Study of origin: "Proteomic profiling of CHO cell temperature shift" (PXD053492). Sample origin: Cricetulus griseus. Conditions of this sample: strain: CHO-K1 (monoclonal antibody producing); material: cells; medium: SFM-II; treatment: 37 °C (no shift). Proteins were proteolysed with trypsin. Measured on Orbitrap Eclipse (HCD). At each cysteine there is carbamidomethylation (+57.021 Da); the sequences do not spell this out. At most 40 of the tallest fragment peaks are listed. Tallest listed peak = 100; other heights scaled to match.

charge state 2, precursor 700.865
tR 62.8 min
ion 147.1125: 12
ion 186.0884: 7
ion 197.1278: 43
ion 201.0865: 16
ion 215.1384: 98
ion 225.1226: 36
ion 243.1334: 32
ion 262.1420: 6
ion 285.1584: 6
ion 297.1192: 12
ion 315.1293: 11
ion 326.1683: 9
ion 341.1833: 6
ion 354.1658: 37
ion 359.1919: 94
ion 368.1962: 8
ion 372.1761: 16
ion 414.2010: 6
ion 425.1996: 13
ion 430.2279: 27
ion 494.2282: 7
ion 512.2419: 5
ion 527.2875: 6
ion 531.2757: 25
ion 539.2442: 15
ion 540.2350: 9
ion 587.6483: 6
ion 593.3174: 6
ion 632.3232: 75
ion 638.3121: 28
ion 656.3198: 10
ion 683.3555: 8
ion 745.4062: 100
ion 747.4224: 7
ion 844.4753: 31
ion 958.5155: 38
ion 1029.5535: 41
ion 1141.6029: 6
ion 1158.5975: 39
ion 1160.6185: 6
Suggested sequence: ELEANVITTAPDK (very high)
Modified residues: none
Calculated mass: 1399.7195 Da
Share of listed intensity explained: 86%
Observed mass: 1399.715 Da
Order taken from the database: E1-L2
Fragment annotation:
m/z 147.11: y1
m/z 262.14: y2
m/z 359.19: y3
m/z 430.23: y4
m/z 531.28: y5
m/z 632.32: y6
m/z 745.41: y7
m/z 844.48: y8
m/z 958.52: y9
m/z 1029.55: y10
m/z 1158.60: y11
m/z 243.13: b2
m/z 372.18: b3
m/z 656.32: b6
m/z 341.18: y3-H2O
m/z 225.12: b2-H2O
m/z 354.17: b3-H2O
m/z 425.20: b4-H2O
m/z 539.24: b5-H2O
m/z 638.31: b6-H2O
m/z 215.14: a2
m/z 186.09: int. AN
m/z 201.09: int. EA
m/z 297.12: int. EAN-H2O
m/z 315.13: int. EAN